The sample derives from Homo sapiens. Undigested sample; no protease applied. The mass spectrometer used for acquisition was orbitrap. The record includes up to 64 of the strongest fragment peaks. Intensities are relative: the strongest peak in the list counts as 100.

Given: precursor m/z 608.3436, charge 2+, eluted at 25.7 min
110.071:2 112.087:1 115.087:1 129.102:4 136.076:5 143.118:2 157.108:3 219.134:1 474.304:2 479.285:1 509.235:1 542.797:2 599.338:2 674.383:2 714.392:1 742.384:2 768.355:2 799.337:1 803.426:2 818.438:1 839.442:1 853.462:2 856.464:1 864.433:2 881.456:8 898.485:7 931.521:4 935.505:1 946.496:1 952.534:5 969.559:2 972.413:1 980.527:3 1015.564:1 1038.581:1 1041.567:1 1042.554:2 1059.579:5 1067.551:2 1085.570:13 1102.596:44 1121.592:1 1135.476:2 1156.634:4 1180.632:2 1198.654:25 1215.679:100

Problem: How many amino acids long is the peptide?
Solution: Residue count: 10.

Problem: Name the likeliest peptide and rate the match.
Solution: RQKEAERVSL - very high, 99%

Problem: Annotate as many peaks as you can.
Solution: R-NH3 immonium = 112.087; y2 = 219.134; y4 = 474.304; b9++ = 542.797; prec-H2O++ = 599.338; y6 = 674.383; a6 = 714.392; b6 = 742.384; y7 = 803.426; b7-NH3 = 881.456; b7 = 898.485; y8 = 931.521; b8-NH3 = 980.527; y9-H2O = 1041.567; y9-NH3 = 1042.554; y9 = 1059.579; b9-NH3 = 1067.551; prec = 1215.679